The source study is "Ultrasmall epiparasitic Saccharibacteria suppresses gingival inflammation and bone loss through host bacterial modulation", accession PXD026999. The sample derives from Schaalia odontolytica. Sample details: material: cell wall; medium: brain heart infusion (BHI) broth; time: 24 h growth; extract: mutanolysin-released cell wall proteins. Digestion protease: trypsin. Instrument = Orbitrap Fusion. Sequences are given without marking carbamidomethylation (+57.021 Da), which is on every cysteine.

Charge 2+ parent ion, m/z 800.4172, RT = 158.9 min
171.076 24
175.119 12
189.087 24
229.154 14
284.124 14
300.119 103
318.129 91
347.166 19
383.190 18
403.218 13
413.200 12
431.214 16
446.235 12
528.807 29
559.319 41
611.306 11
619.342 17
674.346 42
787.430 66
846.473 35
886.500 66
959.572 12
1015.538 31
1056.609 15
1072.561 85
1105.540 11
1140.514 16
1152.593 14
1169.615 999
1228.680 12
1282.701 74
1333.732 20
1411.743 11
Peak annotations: y1+ (175.119) | y3+ (347.166) | y4+ (446.235) | y5+ (559.319) | y6+ (674.346) | y7+ (787.430) | y8+ (886.500) | y9+ (1015.538) | y10+ (1072.561) | y11+ (1169.615) | y12+ (1282.701) | y13+ (1411.743) | b2+ (189.087) | b3+ (318.129) | b4+ (431.214) | y11-NH3+ (1152.593) | b2-H2O+ (171.076) | b3-H2O+ (300.119) | b4-H2O+ (413.200) | a4+ (403.218) | internal PGE (284.124) | internal PGEV (383.190) | internal PGEVID (611.306)
Ranked matches:
  TSELPGEVIDLVGDR (prob. 99%)
Modified residues: none; Formula: C68H114N18O26; Precursor mass error: +2.9 ppm; Explained intensity: 91%; Bonds covered: 12 of 14; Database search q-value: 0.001; Precursor neutral mass: 1598.820 Da; Stretches of unproven order: T1-S2, G13-D14